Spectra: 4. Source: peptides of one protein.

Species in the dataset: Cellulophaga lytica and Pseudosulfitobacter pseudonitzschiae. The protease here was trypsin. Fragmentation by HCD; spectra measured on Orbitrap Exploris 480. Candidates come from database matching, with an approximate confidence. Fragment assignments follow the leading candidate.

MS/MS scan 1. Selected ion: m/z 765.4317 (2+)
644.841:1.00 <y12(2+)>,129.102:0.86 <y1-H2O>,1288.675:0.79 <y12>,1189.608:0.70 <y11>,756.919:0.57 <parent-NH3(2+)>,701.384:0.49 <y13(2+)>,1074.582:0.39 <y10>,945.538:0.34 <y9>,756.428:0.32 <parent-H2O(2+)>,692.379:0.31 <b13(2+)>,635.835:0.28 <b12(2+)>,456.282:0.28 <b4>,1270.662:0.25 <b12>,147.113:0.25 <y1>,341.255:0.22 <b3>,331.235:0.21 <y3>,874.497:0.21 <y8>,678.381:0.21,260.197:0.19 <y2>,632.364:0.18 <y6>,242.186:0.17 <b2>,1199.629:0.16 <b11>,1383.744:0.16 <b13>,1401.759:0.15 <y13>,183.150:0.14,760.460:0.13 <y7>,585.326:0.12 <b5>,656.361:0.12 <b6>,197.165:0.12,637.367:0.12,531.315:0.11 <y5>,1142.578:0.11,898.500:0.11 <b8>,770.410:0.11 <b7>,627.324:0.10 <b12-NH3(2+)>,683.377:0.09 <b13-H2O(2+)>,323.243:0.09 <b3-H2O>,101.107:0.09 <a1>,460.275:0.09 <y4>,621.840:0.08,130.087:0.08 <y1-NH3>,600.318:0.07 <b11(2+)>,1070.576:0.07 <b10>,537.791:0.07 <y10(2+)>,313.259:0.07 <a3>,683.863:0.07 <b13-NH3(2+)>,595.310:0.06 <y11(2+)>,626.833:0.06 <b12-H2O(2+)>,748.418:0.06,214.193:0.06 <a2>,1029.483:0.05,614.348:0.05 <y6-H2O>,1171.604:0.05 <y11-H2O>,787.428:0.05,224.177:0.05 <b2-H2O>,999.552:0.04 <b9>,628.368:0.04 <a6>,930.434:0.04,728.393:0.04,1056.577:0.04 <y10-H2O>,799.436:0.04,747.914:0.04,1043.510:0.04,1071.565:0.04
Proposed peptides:
1. KIVDEANKTAEALK - very high, 99%

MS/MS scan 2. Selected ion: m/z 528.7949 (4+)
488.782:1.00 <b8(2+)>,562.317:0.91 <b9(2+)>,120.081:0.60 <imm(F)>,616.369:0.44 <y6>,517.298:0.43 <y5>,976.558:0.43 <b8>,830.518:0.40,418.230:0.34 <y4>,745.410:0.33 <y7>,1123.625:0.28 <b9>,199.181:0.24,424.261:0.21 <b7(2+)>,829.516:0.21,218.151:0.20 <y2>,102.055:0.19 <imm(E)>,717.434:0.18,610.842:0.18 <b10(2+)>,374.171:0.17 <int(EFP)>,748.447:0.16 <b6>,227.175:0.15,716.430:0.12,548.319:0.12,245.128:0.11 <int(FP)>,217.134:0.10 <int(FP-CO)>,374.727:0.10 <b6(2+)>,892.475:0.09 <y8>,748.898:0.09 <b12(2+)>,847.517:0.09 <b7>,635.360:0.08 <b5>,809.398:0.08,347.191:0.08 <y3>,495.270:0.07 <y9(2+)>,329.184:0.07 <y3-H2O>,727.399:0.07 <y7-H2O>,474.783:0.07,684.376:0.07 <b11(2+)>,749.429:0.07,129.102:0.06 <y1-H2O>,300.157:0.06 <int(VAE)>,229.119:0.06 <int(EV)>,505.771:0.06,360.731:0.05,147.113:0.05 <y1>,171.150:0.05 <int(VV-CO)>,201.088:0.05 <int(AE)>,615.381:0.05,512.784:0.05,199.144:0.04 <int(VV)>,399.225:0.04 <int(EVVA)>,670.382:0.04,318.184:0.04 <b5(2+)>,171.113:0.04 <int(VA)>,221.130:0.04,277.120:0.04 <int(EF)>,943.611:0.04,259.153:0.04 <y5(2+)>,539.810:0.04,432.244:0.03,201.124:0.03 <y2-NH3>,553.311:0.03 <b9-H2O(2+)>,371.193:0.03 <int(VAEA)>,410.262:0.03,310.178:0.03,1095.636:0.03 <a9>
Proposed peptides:
1. LHREVIVEFPFEVVAEAK - very high, 99%

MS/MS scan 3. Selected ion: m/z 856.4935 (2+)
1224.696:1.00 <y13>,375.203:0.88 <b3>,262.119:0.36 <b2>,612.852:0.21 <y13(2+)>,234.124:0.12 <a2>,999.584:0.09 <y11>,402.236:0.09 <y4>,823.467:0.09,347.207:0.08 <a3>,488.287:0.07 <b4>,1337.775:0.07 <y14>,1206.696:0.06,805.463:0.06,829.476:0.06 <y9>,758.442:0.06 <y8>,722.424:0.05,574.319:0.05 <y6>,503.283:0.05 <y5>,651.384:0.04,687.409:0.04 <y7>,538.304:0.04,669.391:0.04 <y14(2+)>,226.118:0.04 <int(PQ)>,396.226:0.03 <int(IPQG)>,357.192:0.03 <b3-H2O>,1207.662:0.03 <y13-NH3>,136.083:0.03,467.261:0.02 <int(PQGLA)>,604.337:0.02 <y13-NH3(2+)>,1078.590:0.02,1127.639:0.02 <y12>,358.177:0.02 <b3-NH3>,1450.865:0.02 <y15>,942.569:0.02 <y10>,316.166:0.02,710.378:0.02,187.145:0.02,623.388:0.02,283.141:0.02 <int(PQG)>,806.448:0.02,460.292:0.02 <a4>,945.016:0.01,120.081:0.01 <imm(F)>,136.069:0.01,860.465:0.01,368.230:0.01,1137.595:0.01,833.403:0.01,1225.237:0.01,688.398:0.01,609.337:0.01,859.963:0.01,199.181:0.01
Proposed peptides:
1. NFLIPQGLAALATPSAK - very high, 99%

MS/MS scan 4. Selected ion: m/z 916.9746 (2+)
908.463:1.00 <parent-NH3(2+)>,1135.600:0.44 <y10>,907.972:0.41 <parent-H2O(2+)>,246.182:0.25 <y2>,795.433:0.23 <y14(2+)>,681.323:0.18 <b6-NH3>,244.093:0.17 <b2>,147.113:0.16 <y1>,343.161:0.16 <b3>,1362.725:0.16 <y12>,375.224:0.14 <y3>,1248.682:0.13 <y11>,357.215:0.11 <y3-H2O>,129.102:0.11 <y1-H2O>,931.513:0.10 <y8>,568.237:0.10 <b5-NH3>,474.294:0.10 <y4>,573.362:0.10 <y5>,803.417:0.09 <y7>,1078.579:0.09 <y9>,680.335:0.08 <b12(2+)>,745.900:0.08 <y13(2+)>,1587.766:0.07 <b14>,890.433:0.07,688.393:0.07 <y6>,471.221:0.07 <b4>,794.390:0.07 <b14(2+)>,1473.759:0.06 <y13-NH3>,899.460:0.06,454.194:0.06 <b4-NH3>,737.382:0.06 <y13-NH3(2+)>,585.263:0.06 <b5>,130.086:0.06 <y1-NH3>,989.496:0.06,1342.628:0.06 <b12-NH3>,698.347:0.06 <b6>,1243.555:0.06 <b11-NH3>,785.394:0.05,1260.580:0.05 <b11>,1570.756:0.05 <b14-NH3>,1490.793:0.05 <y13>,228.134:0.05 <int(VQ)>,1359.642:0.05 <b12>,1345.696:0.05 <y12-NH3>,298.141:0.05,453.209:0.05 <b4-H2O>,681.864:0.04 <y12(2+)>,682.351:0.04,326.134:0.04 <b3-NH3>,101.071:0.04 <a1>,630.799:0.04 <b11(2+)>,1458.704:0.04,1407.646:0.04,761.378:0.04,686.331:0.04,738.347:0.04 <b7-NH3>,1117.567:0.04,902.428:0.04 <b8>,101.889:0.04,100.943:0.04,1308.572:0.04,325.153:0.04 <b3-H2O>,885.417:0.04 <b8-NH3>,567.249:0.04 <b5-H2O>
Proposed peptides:
1. QDVQNLGFKDDVVEVK - very high, 99%

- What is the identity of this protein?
  Large ribosomal subunit protein bL9 (rplI, F0RHN5, Cellulophaga lytica).

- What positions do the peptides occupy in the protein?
  QDVQNLGFKDDVVEVK (7-22), NFLIPQGLAALATPSAK (28-44), KIVDEANKTAEALK (60-73), LHREVIVEFPFEVVAEAK (133-150).

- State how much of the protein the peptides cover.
  Coverage: 65 of 150 residues, 43%.